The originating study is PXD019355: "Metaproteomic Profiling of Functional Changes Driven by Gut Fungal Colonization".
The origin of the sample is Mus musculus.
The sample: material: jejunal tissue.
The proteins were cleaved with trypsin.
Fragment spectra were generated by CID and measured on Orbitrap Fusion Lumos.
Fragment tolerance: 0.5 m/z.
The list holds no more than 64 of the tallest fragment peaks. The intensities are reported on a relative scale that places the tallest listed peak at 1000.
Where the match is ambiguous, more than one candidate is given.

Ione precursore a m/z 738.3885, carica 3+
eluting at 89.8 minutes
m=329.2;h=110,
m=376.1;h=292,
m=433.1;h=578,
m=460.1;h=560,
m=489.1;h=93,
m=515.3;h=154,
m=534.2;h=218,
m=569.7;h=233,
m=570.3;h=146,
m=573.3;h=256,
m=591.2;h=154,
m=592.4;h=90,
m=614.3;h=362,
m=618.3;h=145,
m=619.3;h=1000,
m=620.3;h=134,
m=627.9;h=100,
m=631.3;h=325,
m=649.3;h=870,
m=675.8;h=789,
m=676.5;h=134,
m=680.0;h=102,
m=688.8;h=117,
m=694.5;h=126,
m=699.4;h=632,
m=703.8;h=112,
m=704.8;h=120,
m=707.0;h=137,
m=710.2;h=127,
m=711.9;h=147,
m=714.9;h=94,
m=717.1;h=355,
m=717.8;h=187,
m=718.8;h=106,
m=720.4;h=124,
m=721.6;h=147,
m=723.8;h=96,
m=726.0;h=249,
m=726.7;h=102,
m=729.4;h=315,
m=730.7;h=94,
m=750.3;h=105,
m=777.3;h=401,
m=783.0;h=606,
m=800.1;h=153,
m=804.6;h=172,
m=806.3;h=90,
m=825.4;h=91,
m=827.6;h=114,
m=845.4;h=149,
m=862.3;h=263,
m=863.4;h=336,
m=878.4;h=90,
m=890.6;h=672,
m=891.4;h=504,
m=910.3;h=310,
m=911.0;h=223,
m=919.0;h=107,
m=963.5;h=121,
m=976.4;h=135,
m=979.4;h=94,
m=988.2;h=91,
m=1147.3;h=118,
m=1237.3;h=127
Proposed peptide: (+229.16)-GVVESGC(+57.02)YGVIDVDTGK(+229.16) (prob. 0.99)
Modifications: a TMT 6/10/11-plex tag on the N-terminus, carbamidomethylation on C7 and a TMT 6/10/11-plex tag on K17
Monoisotopic mass: 2212.1451 Da
Matched intensity: 45%
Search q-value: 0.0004
Species: Mus musculus
Neutral mass: 2212.144 Da
Cleavage: one end was not made by the enzyme
Fragment ions:
376.1  y1
433.1  y2
534.2  y3
649.3  y4
863.4  y6
976.4  y7
614.3  b4
569.7  b9++
619.3  b10++
675.8  b11++
783.0  b13++
890.6  b15++
631.3  y4-H2O
845.4  y6-H2O
910.3  b16-H2O++